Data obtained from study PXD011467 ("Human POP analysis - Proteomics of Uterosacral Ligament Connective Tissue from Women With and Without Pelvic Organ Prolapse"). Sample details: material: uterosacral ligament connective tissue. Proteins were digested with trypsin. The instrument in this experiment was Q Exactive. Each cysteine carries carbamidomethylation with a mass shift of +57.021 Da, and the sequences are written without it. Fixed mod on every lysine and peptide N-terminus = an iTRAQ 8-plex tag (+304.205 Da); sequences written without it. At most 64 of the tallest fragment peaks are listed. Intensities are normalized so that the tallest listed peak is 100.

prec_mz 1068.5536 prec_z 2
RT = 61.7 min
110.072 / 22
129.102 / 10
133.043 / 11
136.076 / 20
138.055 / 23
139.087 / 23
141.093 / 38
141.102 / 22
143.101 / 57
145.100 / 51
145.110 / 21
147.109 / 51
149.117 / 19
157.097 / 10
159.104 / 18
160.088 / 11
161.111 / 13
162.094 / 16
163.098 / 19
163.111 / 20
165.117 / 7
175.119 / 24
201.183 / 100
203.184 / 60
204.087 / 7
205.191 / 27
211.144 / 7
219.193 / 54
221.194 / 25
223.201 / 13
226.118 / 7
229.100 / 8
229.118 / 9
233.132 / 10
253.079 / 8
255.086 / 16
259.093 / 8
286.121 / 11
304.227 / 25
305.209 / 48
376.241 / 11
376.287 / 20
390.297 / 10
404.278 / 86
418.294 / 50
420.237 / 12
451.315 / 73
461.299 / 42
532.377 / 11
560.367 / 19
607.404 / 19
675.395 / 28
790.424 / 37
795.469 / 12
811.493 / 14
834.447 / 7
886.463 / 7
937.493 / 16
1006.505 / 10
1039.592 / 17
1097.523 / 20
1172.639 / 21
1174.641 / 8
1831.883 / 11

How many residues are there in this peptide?
Residue count: 14.

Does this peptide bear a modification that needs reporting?
Yes. Modification list: deamidation on N4.

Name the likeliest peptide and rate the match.
VGVN[+0.9840]DFCPMGFGVK (almost certain)

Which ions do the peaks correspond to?
| m/z | ion |
|---|---|
| 451.315 | y1 |
| 607.404 | y3 |
| 811.493 | y5 |
| 1039.592 | y7 |
| 404.278 | b1 |
| 461.299 | b2 |
| 560.367 | b3 |
| 675.395 | b4 |
| 790.424 | b5 |
| 937.493 | b6 |
| 1097.523 | b7 |
| 376.287 | a1 |
| 532.377 | a3 |
| 286.121 | internal PMG |
| 133.043 | immonium C(cam) |
| 305.209 | tag ion |

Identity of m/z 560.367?
At m/z 560.367: b3, corresponding to the first 3 residues (VGV), charge 1+.